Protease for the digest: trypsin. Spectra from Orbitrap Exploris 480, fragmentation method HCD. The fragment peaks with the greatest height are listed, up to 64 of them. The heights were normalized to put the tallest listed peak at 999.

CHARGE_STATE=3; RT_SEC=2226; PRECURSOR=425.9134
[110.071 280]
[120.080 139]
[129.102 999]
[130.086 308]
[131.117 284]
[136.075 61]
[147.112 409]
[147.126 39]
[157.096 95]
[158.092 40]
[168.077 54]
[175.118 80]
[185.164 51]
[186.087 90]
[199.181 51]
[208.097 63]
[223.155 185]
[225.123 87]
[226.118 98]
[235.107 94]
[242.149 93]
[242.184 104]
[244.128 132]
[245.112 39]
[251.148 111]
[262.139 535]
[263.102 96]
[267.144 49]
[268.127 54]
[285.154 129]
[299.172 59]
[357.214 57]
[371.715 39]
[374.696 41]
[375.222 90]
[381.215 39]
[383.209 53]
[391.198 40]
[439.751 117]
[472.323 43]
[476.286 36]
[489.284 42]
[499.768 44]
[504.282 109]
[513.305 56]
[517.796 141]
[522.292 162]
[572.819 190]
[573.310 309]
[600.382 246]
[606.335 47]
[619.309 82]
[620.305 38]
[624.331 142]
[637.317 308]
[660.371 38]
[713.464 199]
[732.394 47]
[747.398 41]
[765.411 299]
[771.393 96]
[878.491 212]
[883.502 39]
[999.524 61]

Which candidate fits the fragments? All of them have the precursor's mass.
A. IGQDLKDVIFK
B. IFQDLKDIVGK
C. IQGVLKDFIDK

Candidate C.

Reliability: 0.99
Annotated peaks:
120.080 imm(F)
129.102 y1-18
130.086 y1-17
147.112 y1
157.096 int GV
158.092 int QG-28
186.087 int QG
225.123 b2-17
235.107 int DF-28
242.149 b2
242.184 int LK
244.128 y2-18
245.112 y2-17
262.139 y2
263.102 int DF
285.154 int QGV
299.172 b3
357.214 y3-18
374.696 y6-17^2+
375.222 y3
381.215 b4-17
383.209 y6^2+
391.198 int KDF
439.751 y7^2+
489.284 y8^2+
504.282 y4-18
517.796 y9^2+
522.292 y4
572.819 y10-18^2+
573.310 y10-17^2+
619.309 y5-18
637.317 y5
747.398 y6-18
765.411 y6
878.491 y7
883.502 b8-18